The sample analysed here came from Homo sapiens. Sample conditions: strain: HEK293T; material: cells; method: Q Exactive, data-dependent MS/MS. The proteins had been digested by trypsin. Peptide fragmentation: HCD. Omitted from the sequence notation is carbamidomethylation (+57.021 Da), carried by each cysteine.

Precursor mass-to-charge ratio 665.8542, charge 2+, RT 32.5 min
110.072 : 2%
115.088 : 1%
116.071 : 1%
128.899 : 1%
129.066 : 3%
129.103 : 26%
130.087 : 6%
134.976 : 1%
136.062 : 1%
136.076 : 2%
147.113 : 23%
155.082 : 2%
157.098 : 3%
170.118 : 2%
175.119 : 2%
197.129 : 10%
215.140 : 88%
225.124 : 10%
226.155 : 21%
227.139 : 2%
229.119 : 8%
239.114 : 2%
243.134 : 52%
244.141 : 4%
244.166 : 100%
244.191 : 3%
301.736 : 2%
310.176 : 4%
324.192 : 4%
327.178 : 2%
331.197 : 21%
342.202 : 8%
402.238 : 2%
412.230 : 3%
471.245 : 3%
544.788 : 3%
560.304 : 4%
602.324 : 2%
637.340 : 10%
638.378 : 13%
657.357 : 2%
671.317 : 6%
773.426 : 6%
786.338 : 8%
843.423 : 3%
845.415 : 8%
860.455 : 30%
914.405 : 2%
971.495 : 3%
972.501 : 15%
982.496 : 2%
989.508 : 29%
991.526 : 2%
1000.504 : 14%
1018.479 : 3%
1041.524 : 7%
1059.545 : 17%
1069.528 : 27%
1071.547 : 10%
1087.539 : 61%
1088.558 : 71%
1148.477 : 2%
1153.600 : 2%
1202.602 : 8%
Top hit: EIVESGRGTASPK, probability 99%
Modified residues: none | Theoretical neutral mass: 1329.6888 Da | Precursor mass error: +3.8 ppm | Explained intensity: 82% | Backbone bonds with an ion: 9 of 12 | Measured neutral mass: 1329.694 Da | Order taken from the database: E1-I2, G6-R7, G8-T9
Explained peaks:
110.072 : 2% (none)
115.088 : 1% (none)
116.071 : 1% (none)
128.899 : 1% (none)
129.066 : 3% (none)
129.103 : 26% (y1-H2O)
130.087 : 6% (y1-NH3)
134.976 : 1% (none)
136.062 : 1% (none)
136.076 : 2% (none)
147.113 : 23% (y1)
155.082 : 2% (none)
157.098 : 3% (none)
170.118 : 2% (none)
175.119 : 2% (none)
197.129 : 10% (none)
215.140 : 88% (a2)
225.124 : 10% (b2-H2O)
226.155 : 21% (y2-H2O)
227.139 : 2% (y2-NH3)
229.119 : 8% (int. VE)
239.114 : 2% (none)
243.134 : 52% (b2)
244.141 : 4% (none)
244.166 : 100% (y2)
244.191 : 3% (none)
301.736 : 2% (none)
310.176 : 4% (none)
324.192 : 4% (b3-H2O)
327.178 : 2% (none)
331.197 : 21% (y3)
342.202 : 8% (b3)
402.238 : 2% (y4)
412.230 : 3% (none)
471.245 : 3% (b4)
544.788 : 3% (y11(2+))
560.304 : 4% (y6)
602.324 : 2% (none)
637.340 : 10% (none)
638.378 : 13% (none)
657.357 : 2% (none)
671.317 : 6% (none)
773.426 : 6% (y8)
786.338 : 8% (none)
843.423 : 3% (y9-NH3)
845.415 : 8% (none)
860.455 : 30% (y9)
914.405 : 2% (none)
971.495 : 3% (y10-H2O)
972.501 : 15% (none)
982.496 : 2% (b10-H2O)
989.508 : 29% (y10)
991.526 : 2% (none)
1000.504 : 14% (b10)
1018.479 : 3% (none)
1041.524 : 7% (none)
1059.545 : 17% (a11)
1069.528 : 27% (b11-H2O)
1071.547 : 10% (y11-NH3)
1087.539 : 61% (b11)
1088.558 : 71% (y11)
1148.477 : 2% (none)
1153.600 : 2% (none)
1202.602 : 8% (none)